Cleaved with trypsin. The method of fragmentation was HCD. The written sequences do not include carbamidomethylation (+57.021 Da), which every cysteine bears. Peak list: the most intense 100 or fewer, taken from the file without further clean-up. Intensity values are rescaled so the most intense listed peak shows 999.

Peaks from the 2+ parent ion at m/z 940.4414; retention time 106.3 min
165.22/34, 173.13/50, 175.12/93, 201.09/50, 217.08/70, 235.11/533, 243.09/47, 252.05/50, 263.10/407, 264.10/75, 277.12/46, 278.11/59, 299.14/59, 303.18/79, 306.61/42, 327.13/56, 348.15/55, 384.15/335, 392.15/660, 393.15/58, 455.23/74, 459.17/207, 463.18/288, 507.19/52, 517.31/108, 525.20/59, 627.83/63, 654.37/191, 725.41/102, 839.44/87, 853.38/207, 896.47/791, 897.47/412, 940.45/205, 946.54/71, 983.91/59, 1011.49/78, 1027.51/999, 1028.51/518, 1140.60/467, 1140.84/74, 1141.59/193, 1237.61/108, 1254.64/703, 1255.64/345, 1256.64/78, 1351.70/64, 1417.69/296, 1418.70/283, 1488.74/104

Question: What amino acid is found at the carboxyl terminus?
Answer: Arginine (R).

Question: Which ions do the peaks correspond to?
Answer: 175.12 y1+ | 303.18 y2+ | 517.31 y4+ | 654.37 y5+ | 725.41 y6+ | 839.44 y7+ | 896.47 y8+ | 1027.51 y9+ | 1140.60 y10+ | 1254.64 y11+ | 627.83 y11++ | 1417.69 y12+ | 1488.74 y13+ | 263.10 b2+ | 392.15 b3+ | 463.18 b4+ | 853.38 b7+ | 1237.61 y11-NH3+ | 235.11 a2+ | 940.45 p++ | 201.09 internal EA | 277.12 internal FE | 278.11 internal YN | 348.15 internal FEA | 264.10 b2+ iso1 | 393.15 b3+ iso1 | 897.47 y8+ iso1 | 1028.51 y9+ iso1 | 1255.64 y11+ iso1 | 1256.64 y11+ iso2 | 1418.70 y12+ iso1

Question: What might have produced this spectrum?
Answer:
- DFEAYNLMGNAHTLQR | 99%

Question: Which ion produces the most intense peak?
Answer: The ion at m/z 1027.51 is y9+, corresponding to the last 9 residues (MGNAHTLQR), charge 1+.

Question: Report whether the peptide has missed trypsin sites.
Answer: It has none.

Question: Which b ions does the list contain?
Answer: b2, b3, b4 and b7.